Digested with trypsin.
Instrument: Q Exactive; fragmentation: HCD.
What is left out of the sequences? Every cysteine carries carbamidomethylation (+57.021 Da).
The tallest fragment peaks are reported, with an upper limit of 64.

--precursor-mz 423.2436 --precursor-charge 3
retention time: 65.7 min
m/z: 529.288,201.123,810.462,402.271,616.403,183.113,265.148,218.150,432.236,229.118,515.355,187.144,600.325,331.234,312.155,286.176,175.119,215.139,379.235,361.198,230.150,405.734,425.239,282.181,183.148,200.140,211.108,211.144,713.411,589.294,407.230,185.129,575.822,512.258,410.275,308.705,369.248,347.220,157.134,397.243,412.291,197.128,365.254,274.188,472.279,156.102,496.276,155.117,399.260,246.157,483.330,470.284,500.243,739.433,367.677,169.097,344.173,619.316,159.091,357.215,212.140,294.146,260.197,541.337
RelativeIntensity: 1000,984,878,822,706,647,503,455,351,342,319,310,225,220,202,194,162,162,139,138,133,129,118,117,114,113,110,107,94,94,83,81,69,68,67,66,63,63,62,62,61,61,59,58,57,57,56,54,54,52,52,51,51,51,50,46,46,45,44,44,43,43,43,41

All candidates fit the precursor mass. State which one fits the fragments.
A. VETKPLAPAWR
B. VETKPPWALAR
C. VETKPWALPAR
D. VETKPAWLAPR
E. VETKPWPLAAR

A
b and y ion matches: 11 for A, 7 for B, 7 for C, 6 for D and 7 for E.

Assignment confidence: 99%
Peak identities:
m/z 157.134: int LA-CO
m/z 159.091: W immonium
m/z 169.097: int AP
m/z 175.119: y(1)
m/z 183.148: int PL-CO
m/z 185.129: int LA
m/z 201.123: a(2)
m/z 211.108: b(2)-H2O
m/z 211.144: int PL
m/z 212.140: int TK-H2O
m/z 229.118: b(2)
m/z 230.150: int TK
m/z 265.148: y(4)²⁺
m/z 282.181: int PLA
m/z 312.155: b(3)-H2O
m/z 344.173: y(2)-NH3
m/z 361.198: y(2)
m/z 379.235: int PLAP
m/z 405.734: y(7)²⁺
m/z 410.275: int KPLA
m/z 432.236: y(3)
m/z 512.258: y(4)-NH3
m/z 529.288: y(4)
m/z 575.822: y(10)-H2O²⁺
m/z 600.325: y(5)
m/z 713.411: y(6)
m/z 739.433: b(7)
m/z 810.462: y(7)
Likely also present: EVTLAIAK/2 at m/z 422.76, with y(2) 218.150, y(3) 331.234, y(4) 402.271, y(5) 515.355, y(6) 616.403